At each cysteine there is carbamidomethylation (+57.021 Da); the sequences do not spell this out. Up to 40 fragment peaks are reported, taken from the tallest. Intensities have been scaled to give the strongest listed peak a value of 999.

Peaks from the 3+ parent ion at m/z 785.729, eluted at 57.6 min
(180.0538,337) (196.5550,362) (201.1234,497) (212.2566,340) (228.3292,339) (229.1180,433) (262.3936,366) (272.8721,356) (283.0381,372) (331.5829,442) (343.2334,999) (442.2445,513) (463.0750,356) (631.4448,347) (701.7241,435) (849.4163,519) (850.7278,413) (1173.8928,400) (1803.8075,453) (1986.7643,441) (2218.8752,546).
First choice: DLLTSQPTEGASTTHGSETVPVK
Assignment confidence: 60%
Neutral mass: 2354.165 Da
Explained peaks:
y3 343.2334
y17++ 849.4163
a2 201.1234
b2 229.1180

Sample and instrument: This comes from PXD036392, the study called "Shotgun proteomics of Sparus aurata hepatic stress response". The sample was obtained from Sparus aurata. Liver proteins extracted in urea/thiourea/CHAPS, cleaned up, SP3 digestion with Trypsin/LysC; 500 ng peptides on nanoLC (50 cm C18 EASY-Spray) coupled to Q Exactive, positive-mode DDA top-10 HCD, label-free. Sample conditions: material: liver; trial: net handling; time: 45 days. The peptides result from digestion with trypsin. Analysis was carried out on Q Exactive.